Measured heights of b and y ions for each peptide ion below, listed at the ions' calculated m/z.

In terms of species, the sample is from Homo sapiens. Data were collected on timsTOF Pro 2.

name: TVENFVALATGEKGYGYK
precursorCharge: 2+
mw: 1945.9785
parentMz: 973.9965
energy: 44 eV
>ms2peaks
201.123; 1000 (b2)
367.198; 430 (y3)
444.209; 651 (b4)
530.261; 593 (y4)
587.282; 256 (y5)
591.277; 826 (b5)
690.346; 372 (b6)
715.377; 233 (y6)
761.383; 372 (b7)
874.467; 140 (b8)
901.441; 721 (y8)
1002.489; 116 (y9)
1046.552; 116 (b10)
1073.526; 267 (y10)
1186.610; 279 (y11)
1257.647; 116 (y12)
1356.716; 500 (y13)
1417.732; 558 (b14)
1637.817; 291 (b16)

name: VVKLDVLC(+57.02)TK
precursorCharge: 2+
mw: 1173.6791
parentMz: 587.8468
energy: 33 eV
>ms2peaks
248.160; 263 (y2)
408.191; 373 (y3)
440.323; 228 (b4)
521.275; 320 (y4)
555.350; 338 (b5)
620.344; 44 (y5)
654.419; 53 (b6)
735.371; 1000 (y6)
767.503; 53 (b7)
848.455; 329 (y7)
976.550; 355 (y8)
1075.618; 44 (y9)

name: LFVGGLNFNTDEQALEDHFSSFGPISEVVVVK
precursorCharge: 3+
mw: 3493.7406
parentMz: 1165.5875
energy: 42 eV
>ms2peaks
345.250; 136 (y3)
444.318; 1000 (y4)
474.271; 420 (b5)
587.348; 136 (y11++)
587.355; 420 (b6)
630.864; 543 (y12++)
701.398; 321 (b7)
759.461; 321 (y7)
848.466; 284 (b8)
873.957; 667 (y16++)
938.478; 136 (y17++)
962.509; 519 (b9)
995.020; 519 (y18++)
1026.619; 1000 (y10)
1094.568; 247 (y20++)
1159.089; 766 (y21++)
1178.584; 148 (b11)
1216.603; 309 (y22++)
1267.126; 271 (y23++)
1324.148; 271 (y24++)
1397.682; 123 (y25++)
1454.704; 210 (y26++)
1568.267; 321 (y29++)
1617.801; 444 (y30++)
1631.879; 333 (y15)

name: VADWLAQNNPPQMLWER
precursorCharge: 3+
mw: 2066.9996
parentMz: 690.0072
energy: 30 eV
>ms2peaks
528.768; 820 (y8++)
585.303; 460 (b5)
734.365; 1000 (y5)
862.424; 200 (y6)
959.477; 220 (y7)
1012.485; 440 (b9)
1056.530; 740 (y8)
1170.572; 480 (y9)

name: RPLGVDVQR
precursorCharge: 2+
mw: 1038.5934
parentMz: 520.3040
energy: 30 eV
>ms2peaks
254.161; 446 (b2)
402.246; 1000 (y3)
517.273; 438 (y4)
523.335; 562 (b5)
638.362; 438 (b6)
673.363; 746 (y6)
737.430; 277 (b7)
786.447; 185 (y7)
865.489; 161 (b8)
883.500; 223 (y8)

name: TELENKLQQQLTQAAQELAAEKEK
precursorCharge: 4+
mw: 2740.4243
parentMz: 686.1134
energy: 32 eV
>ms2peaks
231.098; 660 (b2)
276.155; 720 (y2)
404.250; 850 (y3)
459.251; 500 (y8++)
478.756; 420 (b8++)
523.280; 650 (y9++)
533.293; 250 (y4)
542.785; 390 (b9++)
594.317; 110 (y11++)
604.330; 270 (y5)
606.815; 440 (b10++)
658.346; 440 (y12++)
663.357; 550 (b11++)
675.367; 310 (y6)
708.870; 1000 (y13++)
713.880; 520 (b12++)
765.412; 760 (y14++)
788.451; 420 (y7)
829.441; 260 (y15++)
917.494; 410 (y8)
956.505; 420 (b8)
957.500; 460 (y17++)
1014.042; 210 (y18++)
1045.552; 660 (y9)
1078.089; 320 (y19++)
1084.563; 200 (b9)
1116.589; 200 (y10)
1187.627; 130 (y11)
1315.685; 100 (y12)

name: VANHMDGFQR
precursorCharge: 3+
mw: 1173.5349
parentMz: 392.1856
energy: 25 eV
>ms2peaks
445.701; 292 (y7++)
450.246; 97 (y3)
500.719; 1000 (b9++)
507.267; 531 (y4)
622.294; 628 (y5)
668.282; 257 (b6)
753.335; 292 (y6)
890.394; 584 (y7)

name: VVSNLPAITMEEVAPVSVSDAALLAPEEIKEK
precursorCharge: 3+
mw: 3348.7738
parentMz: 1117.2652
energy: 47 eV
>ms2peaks
400.219; 726 (b4)
513.303; 871 (b5)
517.334; 387 (y4)
794.477; 161 (b8)
872.472; 839 (y7)
943.509; 161 (y8)
948.520; 177 (y18++)
984.038; 1000 (y19++)
1056.594; 452 (y9)
1228.135; 484 (y23++)
1311.752; 177 (y12)
1335.201; 194 (y25++)
1370.720; 323 (y26++)
1419.246; 613 (y27++)
1532.810; 161 (y29++)

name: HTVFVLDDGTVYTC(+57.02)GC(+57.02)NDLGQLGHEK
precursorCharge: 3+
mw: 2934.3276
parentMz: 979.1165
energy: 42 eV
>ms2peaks
239.114; 614 (b2)
338.182; 261 (b3)
413.214; 523 (y3)
470.236; 284 (y4)
485.251; 511 (b4)
543.267; 364 (b10++)
583.320; 136 (y5)
584.319; 761 (b5)
635.796; 523 (y11++)
674.333; 614 (b12++)
697.403; 614 (b6)
724.856; 239 (b13++)
768.400; 284 (y7)
794.846; 625 (y14++)
876.377; 455 (y15++)
927.457; 261 (b8)
996.511; 466 (y9)
1027.933; 341 (b18++)
1176.515; 1000 (y21++)
1177.015; 818 (b21++)
1184.595; 114 (b11)
1226.049; 511 (y22++)
1270.584; 466 (y11)
1299.584; 114 (y23++)
1327.606; 250 (y12)
1347.658; 227 (b12)
1395.118; 466 (b25++)
1399.642; 261 (y25++)
1487.637; 443 (y13)
1588.684; 307 (y14)
1608.736; 148 (b14)

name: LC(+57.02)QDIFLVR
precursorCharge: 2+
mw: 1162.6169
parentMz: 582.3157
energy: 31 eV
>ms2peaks
274.122; 802 (b2)
274.187; 259 (y2)
387.271; 259 (y3)
517.208; 556 (b4)
534.340; 469 (y4)
647.424; 914 (y5)
762.451; 271 (y6)
890.509; 1000 (y7)
1050.540; 148 (y8)

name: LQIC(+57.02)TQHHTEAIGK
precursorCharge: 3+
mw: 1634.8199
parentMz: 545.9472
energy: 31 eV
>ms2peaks
317.218; 520 (y3)
355.234; 284 (b3)
388.255; 500 (y4)
446.735; 627 (y8++)
517.298; 108 (y5)
561.289; 422 (y10++)
618.346; 549 (y6)
624.793; 255 (b10++)
641.304; 529 (y11++)
697.846; 1000 (y12++)
744.371; 108 (b6)
755.405; 196 (y7)
892.464; 412 (y8)
1121.570; 225 (y10)
1281.600; 225 (y11)
1319.616; 323 (b11)

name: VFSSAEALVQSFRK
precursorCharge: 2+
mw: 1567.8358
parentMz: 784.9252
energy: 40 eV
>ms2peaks
247.144; 118 (b2)
492.245; 129 (b5)
537.314; 129 (y4)
621.288; 412 (b6)
665.373; 282 (y5)
877.525; 624 (y7)
948.562; 129 (y8)
1077.605; 412 (y9)
1235.674; 1000 (y11)
1322.706; 118 (y12)

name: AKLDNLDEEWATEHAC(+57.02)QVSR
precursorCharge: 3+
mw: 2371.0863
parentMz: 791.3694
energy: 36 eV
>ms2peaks
313.223; 675 (b3)
428.250; 825 (b4)
429.206; 137 (y7++)
489.278; 663 (y4)
542.293; 350 (b5)
544.251; 962 (y9++)
579.770; 675 (y10++)
607.788; 262 (b10++)
643.307; 700 (b11++)
649.309; 600 (y5)
655.377; 800 (b6)
672.809; 600 (y11++)
693.830; 438 (b12++)
720.346; 1000 (y6)
770.404; 137 (b7)
801.852; 425 (y13++)
857.405; 375 (y7)
859.365; 150 (y14++)
915.907; 288 (y15++)
972.929; 250 (y16++)
986.447; 525 (y8)
1006.444; 888 (b17++)
1028.490; 350 (b9)
1030.442; 137 (y17++)
1086.984; 750 (y18++)
1087.495; 638 (y9)
1158.532; 337 (y10)
1344.611; 550 (y11)
1386.654; 262 (b12)
1515.696; 175 (b13)